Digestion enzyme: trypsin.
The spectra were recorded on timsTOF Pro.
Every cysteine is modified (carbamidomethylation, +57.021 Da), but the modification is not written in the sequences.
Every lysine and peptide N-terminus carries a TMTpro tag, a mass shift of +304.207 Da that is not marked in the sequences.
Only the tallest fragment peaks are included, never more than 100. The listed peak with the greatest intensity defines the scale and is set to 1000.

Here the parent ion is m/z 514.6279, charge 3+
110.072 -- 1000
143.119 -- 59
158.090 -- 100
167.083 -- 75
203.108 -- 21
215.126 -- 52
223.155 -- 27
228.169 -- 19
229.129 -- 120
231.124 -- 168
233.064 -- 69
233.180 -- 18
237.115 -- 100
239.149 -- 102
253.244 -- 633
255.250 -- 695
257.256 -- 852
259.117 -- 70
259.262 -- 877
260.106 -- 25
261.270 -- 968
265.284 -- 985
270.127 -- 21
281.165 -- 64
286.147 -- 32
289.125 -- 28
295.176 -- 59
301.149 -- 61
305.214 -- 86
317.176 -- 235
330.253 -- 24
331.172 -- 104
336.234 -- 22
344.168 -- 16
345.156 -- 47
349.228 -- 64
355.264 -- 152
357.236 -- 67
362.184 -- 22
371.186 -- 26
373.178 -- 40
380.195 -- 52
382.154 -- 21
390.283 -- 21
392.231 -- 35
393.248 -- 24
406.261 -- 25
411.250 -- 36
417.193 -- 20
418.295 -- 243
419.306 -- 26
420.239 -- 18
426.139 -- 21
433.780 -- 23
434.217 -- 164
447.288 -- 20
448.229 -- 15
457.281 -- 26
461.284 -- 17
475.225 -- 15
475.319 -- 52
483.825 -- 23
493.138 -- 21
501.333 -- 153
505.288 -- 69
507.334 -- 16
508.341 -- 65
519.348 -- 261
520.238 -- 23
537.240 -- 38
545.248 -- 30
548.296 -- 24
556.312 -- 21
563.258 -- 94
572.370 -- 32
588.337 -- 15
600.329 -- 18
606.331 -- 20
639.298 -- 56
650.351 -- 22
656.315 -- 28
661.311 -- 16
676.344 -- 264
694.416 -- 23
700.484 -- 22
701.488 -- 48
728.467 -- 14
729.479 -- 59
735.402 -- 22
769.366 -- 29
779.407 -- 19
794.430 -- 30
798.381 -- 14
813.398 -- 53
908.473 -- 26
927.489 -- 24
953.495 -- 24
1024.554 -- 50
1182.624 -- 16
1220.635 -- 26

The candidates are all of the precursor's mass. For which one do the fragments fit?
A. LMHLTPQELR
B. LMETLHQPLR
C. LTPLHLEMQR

Best fit: C
Series b and y, matched ions: 1 for A, 1 for B and 8 for C.

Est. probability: 99%
Annotated peaks: 110.07 -> H immonium, 676.34 -> y5, 519.35 -> b2, 418.30 -> b1, 434.22 -> y3, 501.33 -> b2-H2O, 158.09 -> y1-NH3, 563.26 -> y4, 305.21 -> intact tag, 729.48 -> b4, 813.40 -> y6, 701.49 -> a4, 286.15 -> y2-NH3, 545.25 -> y4-H2O, 908.47 -> y7-H2O, 433.78 -> b5^2, 417.19 -> y3-NH3, 461.28 -> internal-PLHL